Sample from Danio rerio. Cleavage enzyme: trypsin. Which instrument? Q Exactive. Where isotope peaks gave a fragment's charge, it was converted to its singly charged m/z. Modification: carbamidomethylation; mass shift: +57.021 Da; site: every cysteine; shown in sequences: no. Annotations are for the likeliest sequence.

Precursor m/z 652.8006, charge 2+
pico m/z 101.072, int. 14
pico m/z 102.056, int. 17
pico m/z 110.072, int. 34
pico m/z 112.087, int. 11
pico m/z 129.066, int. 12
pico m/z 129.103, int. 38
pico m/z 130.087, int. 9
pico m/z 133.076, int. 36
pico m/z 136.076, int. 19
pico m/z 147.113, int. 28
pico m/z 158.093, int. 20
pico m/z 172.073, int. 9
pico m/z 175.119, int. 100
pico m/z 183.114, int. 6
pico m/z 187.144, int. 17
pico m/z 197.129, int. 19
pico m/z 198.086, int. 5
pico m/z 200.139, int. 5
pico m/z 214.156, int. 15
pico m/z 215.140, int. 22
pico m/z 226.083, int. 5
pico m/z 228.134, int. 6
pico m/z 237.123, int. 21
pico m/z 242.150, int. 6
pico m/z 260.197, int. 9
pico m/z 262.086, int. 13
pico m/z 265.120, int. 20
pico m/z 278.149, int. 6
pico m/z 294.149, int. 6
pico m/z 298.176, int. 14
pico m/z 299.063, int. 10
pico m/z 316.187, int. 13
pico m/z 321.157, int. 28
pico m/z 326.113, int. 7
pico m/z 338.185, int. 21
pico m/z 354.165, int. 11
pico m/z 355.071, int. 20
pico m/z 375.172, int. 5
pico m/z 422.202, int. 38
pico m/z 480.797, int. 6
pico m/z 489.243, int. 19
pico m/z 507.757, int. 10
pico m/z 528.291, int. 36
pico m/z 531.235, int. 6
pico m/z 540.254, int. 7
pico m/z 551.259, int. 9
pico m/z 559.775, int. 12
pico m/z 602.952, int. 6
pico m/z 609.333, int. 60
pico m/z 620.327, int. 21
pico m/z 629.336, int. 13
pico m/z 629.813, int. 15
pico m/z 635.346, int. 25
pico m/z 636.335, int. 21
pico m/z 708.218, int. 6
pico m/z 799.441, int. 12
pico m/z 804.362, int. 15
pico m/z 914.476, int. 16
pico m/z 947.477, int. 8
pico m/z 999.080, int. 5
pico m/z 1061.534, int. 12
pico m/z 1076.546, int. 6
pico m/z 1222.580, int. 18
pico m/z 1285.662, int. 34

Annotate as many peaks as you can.
175.119 is y1; 528.291 is y4; 629.336 is y5; 799.441 is y7; 914.476 is y8; 262.086 is b2; 158.093 is y1-NH3; 198.086 is b2-CH4SO; 101.072 is imm. Q; 102.056 is imm. E; 112.087 is imm. R-NH3

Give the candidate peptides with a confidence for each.
M[Oxidation]NEDGLTPQQR
ID confidence: very high

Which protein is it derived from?
Hippocalcin-like protein 4 (hpcal4, A3KPW8), residues 140 to 150.

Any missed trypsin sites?
Missed sites: 0.

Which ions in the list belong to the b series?
b2.

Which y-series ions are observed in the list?
y1, y4, y5, y7 and y8.